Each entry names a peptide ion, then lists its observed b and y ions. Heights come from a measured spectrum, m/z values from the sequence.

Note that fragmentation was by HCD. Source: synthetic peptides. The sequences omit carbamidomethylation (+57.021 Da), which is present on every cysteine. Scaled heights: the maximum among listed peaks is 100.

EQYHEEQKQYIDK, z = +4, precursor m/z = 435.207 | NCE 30
147.113 : 64 <y1>
188.116 : 2 <y3^2>
258.108 : 5 <b2>
262.140 : 100 <y2>
333.676 : 2 <y5^2>
375.224 : 40 <y3>
397.724 : 8 <y6^2>
439.886 : 43 <y10^3>
461.753 : 5 <y7^2>
494.240 : 52 <y11^3>
538.287 : 57 <y4>
590.796 : 19 <y9^2>
659.325 : 24 <y10^2>
666.346 : 28 <y5>
687.273 : 12 <b5>
794.441 : 5 <y6>

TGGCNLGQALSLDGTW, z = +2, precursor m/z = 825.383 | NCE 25
159.076 : 5 <b2>
205.097 : 100 <y1>
306.145 : 45 <y2>
363.166 : 24 <y3>
478.193 : 22 <y4>
490.171 : 8 <b5>
591.277 : 12 <y5>
603.255 : 35 <b6>
678.309 : 76 <y6>
788.336 : 36 <b8>
791.393 : 25 <y7>
859.373 : 34 <b9>
862.430 : 40 <y8>
972.457 : 87 <b10>
1047.510 : 21 <y10>
1059.489 : 10 <b11>
1172.573 : 12 <b12>
1287.600 : 27 <b13>
1344.621 : 8 <b14>
1445.669 : 9 <b15>

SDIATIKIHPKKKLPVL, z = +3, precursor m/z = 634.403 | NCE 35
132.102 : 56 <y1>
203.066 : 77 <b2>
231.170 : 21 <y2>
316.150 : 81 <b3>
328.223 : 100 <y3>
387.187 : 17 <b4>
441.307 : 15 <y4>
461.826 : 38 <y8^2>
488.235 : 17 <b5>
490.282 : 13 <b9^2>
530.355 : 16 <y9^2>
569.402 : 8 <y5>
601.319 : 25 <b6>
602.856 : 7 <b11^2>
650.945 : 25 <y11^2>
697.497 : 16 <y6>
707.487 : 29 <y12^2>
758.011 : 62 <y13^2>
787.493 : 15 <b14^2>
793.529 : 76 <y14^2>
825.592 : 6 <y7>
842.498 : 11 <b8>
850.071 : 14 <y15^2>
922.645 : 43 <y8>
979.557 : 13 <b9>
1059.704 : 19 <y9>
1172.788 : 12 <y10>

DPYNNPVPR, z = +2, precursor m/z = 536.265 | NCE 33
175.119 : 9 <y1>
213.087 : 29 <b2>
234.650 : 2 <y4^2>
272.172 : 42 <y2>
371.240 : 7 <y3>
376.150 : 15 <b3>
468.293 : 100 <y4>
478.751 : 13 <y8^2>
490.193 : 9 <b4>
582.336 : 49 <y5>
604.236 : 7 <b5>
696.379 : 78 <y6>
701.289 : 1 <b6>
800.357 : 1 <b7>
859.442 : 44 <y7>
956.495 : 1 <y8>

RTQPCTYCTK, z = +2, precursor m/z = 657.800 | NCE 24
147.113 : 57 <y1>
248.160 : 88 <y2>
386.215 : 100 <b3>
408.191 : 65 <y3>
571.254 : 17 <y4>
643.298 : 15 <b5>
672.302 : 21 <y5>
744.346 : 56 <b6>
907.409 : 85 <b7>
929.386 : 57 <y7>
1067.440 : 80 <b8>
1168.487 : 71 <b9>